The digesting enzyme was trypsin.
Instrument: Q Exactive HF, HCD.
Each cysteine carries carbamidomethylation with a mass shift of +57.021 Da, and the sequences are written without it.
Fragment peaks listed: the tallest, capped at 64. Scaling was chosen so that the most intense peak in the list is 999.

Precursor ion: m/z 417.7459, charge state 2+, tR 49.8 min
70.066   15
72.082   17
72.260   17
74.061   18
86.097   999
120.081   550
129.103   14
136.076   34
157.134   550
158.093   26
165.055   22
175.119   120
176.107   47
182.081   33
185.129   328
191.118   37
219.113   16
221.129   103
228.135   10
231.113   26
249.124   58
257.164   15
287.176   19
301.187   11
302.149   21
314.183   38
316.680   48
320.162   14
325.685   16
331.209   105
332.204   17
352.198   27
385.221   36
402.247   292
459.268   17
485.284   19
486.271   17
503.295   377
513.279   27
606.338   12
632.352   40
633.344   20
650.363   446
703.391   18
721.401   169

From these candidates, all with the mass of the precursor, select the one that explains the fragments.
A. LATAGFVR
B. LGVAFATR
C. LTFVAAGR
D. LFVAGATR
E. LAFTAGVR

E, LAFTAGVR. Matched ions (b and y): 5 for A, 2 for B, 2 for C, 2 for D and 8 for E.

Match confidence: 99%
Ions assigned: 72.082 [Imm-V]; 74.061 [Imm-T]; 86.097 [Imm-L/I]; 120.081 [Imm-F]; 157.134 [a2]; 158.093 [y1-NH3]; 175.119 [y1]; 185.129 [b2]; 191.118 [internal AF-CO]; 219.113 [internal AF]; 221.129 [internal FT-CO]; 228.135 [internal AGV]; 231.113 [internal FT-H2O]; 249.124 [internal FT]; 257.164 [y2-NH3]; 302.149 [internal AFT-H2O]; 316.680 [y6-H2O²⁺]; 320.162 [internal AFT]; 325.685 [y6²⁺]; 331.209 [y3]; 352.198 [y7-H2O²⁺]; 385.221 [y4-NH3]; 402.247 [y4]; 485.284 [y5-H2O]; 486.271 [b5-H2O]; 503.295 [y5]; 632.352 [y6-H2O]; 650.363 [y6]; 703.391 [y7-H2O]; 721.401 [y7]